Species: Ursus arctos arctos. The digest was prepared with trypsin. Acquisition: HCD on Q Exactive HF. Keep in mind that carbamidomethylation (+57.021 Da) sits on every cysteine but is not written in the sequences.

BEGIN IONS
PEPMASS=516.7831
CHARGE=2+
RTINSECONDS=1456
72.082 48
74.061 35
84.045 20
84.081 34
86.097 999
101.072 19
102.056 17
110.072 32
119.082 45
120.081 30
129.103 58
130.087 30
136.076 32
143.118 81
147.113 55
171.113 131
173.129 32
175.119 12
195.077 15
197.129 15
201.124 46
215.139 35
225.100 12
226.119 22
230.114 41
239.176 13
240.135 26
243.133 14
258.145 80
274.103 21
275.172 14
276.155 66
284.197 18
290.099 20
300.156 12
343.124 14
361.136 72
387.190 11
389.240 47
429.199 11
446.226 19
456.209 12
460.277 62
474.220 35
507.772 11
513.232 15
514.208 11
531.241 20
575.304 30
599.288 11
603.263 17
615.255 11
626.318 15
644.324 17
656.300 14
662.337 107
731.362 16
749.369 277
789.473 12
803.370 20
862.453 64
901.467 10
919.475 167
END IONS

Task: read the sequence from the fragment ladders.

Precursor m/z 516.7831, charge 2+, neutral mass 1031.552 Da.

y series, C-terminal residue first, counted from water plus a proton (19.018):
y1 147.113: +128.095 = K
y2 276.155: +129.042 = E
y3 389.240: +113.085 = L/I
y4 460.277: +71.037 = A
y5 575.304: +115.027 = D
y6 662.337: +87.033 = S
y7 749.369: +87.032 = S
y8 862.453: +113.084 = L/I
y9 919.475: +57.022 = G
Whole peptide (MH+) minus the last y ion: 113.08 = L/I

b series, N-terminal residue first, counted from a proton (1.007):
b2 171.113: +170.106 = possibly A + V, or G + L/I (order not shown)
b3 284.197: +113.084 = L/I
b ion 644.324: +360.127 = residues not identified by this step
Step from the last b ion to MH+ less water: 370.22 = residues not identified by this step

The spectrum is assigned to LGLSSDAIEK, calculated mass 1031.550 Da. Telling L from I takes more than these masses.

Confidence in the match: 0.99
Ion assignments: 147.113 y1, 276.155 y2, 389.240 y3, 460.277 y4, 575.304 y5, 662.337 y6, 749.369 y7, 862.453 y8, 919.475 y9, 171.113 b2, 284.197 b3, 644.324 b7, 129.103 y1-H2O, 130.087 y1-NH3, 258.145 y2-H2O, 731.362 y7-H2O, 901.467 y9-H2O, 626.318 b7-H2O, 143.118 a2, 507.772 precursor-H2O 2+, 173.129 internal LS-CO, 201.124 internal LS, 215.139 internal IE-CO, 243.133 internal IE, 274.103 internal SDA, 290.099 internal SSD, 300.156 internal DAI, 361.136 internal SSDA, 387.190 internal SDAI, 429.199 internal DAIE, 84.045 Imm-E-H2O, 84.081 Imm-K-NH3, 86.097 Imm-L/I, 102.056 Imm-E